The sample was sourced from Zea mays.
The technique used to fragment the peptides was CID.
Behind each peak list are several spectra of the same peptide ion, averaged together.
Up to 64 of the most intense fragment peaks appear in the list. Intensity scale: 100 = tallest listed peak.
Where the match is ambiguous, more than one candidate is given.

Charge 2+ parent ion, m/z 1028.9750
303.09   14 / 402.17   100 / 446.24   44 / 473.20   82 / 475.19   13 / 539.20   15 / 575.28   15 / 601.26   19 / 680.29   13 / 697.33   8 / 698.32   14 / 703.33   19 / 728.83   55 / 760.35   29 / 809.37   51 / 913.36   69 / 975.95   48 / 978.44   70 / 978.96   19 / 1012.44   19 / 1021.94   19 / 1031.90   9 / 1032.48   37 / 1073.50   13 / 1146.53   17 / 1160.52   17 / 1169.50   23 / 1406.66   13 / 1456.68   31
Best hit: [+42.0106]-MEVAQPQASNAQGGAEPAMK
Certainty: 99%
Modifications: acetylation on the N-terminus
Elemental formula: C84H137N25O31S2
Share of listed intensity explained: 53%
Bond coverage: 11 of 19
Residues whose order the peaks leave open: M1-E2, P6-A8, N10-A11, G14-A15, P17-K20
Fragment annotation:
303.09   14 b2 / 402.17   100 b3 / 446.24   44 y4 / 473.20   82 b4 / 475.19   13 unassigned / 539.20   15 unassigned / 575.28   15 y5 / 601.26   19 b5 / 680.29   13 b6-H2O / 697.33   8 unassigned / 698.32   14 unassigned / 703.33   19 y7 / 728.83   55 y15++ / 760.35   29 y8 / 809.37   51 unassigned / 913.36   69 unassigned / 975.95   48 unassigned / 978.44   70 unassigned / 978.96   19 unassigned / 1012.44   19 unassigned / 1021.94   19 unassigned / 1031.90   9 unassigned / 1032.48   37 unassigned / 1073.50   13 y11 / 1146.53   17 unassigned / 1160.52   17 y12 / 1169.50   23 b11 / 1406.66   13 unassigned / 1456.68   31 y15